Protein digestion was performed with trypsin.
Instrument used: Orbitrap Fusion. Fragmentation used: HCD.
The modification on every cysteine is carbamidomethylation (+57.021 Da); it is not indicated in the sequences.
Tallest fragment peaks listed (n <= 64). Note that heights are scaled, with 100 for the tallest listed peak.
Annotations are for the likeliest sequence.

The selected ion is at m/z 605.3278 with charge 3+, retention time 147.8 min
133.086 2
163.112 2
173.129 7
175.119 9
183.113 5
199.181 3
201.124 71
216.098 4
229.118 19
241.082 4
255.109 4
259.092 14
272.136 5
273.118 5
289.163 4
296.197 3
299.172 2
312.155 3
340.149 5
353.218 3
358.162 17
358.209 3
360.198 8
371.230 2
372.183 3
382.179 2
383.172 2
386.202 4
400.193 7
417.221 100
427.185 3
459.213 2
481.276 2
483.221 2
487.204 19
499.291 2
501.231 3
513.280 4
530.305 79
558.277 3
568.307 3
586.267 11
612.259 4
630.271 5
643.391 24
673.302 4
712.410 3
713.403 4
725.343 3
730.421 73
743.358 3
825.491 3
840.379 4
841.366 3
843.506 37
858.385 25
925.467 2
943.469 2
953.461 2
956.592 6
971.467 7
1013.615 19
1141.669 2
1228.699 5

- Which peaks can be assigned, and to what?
  175.12 (y1 +R), 289.16 (y2 +N), 360.20 (y3 +A), 417.22 (y4 +G), 530.31 (y5 +L), 643.39 (y6 +L), 730.42 (y7 +S), 843.51 (y8 +L), 956.59 (y9 +L), 1013.62 (y10 +G), 1141.67 (y11 +Q), 1228.70 (y12 +S), 229.12 (b2 +DI), 358.16 (b3 +E), 487.20 (b4 +E), 586.27 (b5 +V), 673.30 (b6 +S), 858.39 (b8 +QG), 971.47 (b9 +L), 272.14 (y2-NH3), 400.19 (y4-NH3), 513.28 (y5-NH3), 712.41 (y7-H2O), 713.40 (y7-NH3), 825.49 (y8-H2O), 340.15 (b3-H2O), 840.38 (b8-H2O), 841.37 (b8-NH3), 953.46 (b9-H2O), 201.12 (a2), 459.21 (a4), 558.28 (a5), 943.47 (a9), 216.10 (internal-SQ), 241.08 (internal-EE-H2O), 255.11 (internal-SQG-H2O), 259.09 (internal-EE), 273.12 (internal-SQG), 299.17 (internal-QGL), 371.23 (internal-GLLS), 386.20 (internal-SQGL)

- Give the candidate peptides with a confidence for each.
  DIEEVSQGLLSLLGANR (confidence 99%)

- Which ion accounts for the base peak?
  The ion at m/z 417.221 is y4, corresponding to the last 4 residues (GANR), charge 1+.

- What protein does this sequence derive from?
  Kinetochore protein Spc24 (SPC24, Q8NBT2), residues 6 to 22.

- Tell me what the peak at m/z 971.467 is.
  m/z 971.467, ion b9, the first 9 residues (DIEEVSQGL), charge 1+.

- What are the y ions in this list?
  y1, y2, y3, y4, y5, y6, y7, y8, y9, y10, y11 and y12.